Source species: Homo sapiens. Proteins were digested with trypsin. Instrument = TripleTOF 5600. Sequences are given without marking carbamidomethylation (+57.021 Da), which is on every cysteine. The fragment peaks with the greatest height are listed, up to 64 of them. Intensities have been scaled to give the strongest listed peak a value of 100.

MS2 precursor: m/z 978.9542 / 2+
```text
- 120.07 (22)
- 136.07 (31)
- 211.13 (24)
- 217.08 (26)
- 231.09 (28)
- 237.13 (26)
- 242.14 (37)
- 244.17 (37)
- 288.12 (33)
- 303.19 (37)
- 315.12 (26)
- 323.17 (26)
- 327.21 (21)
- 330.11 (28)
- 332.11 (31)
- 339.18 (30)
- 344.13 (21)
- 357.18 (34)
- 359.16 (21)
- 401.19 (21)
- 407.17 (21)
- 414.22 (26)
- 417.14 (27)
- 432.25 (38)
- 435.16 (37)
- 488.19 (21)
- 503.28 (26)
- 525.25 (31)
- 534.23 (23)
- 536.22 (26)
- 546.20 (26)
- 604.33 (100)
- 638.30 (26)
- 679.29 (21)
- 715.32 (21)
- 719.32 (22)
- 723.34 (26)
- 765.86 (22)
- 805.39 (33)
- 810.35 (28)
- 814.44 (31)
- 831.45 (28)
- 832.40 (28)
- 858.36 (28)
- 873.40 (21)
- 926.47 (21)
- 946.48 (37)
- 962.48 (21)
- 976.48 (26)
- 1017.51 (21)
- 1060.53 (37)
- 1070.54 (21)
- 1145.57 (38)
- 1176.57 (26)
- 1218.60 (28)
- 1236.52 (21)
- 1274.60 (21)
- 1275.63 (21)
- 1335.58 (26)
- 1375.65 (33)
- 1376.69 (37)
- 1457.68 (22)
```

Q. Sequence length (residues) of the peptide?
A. 18 residues long.

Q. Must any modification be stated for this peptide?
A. No reportable modification.

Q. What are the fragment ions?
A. 330.11 [b3-H2O]; 357.18 [AEVG internal]; 359.16 [TEQ internal]; 417.14 [b4-H2O]; 432.25 [y4]; 435.16 [b4]; 503.28 [y5]; 604.33 [y6]; 805.39 [y15^2+]; 814.44 [y8-NH3]; 831.45 [y8]; 946.48 [y9]; 1017.51 [y10]; 1145.57 [y11]; 1274.60 [y12]; 1335.58 [b12-H2O]; 1375.65 [y13]

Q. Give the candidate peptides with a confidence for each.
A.
1. MTDSFTEQADQVTAEVGK | good

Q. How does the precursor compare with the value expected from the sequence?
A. The mass error is +8.0 ppm, as the calculated m/z is 978.9464.

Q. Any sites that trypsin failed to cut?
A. No.

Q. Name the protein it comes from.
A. Dihydropteridine reductase (QDPR, P09417), residues 56 to 73.

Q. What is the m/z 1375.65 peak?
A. m/z 1375.65 = y13; the last 13 residues (TEQADQVTAEVGK), charge 1+.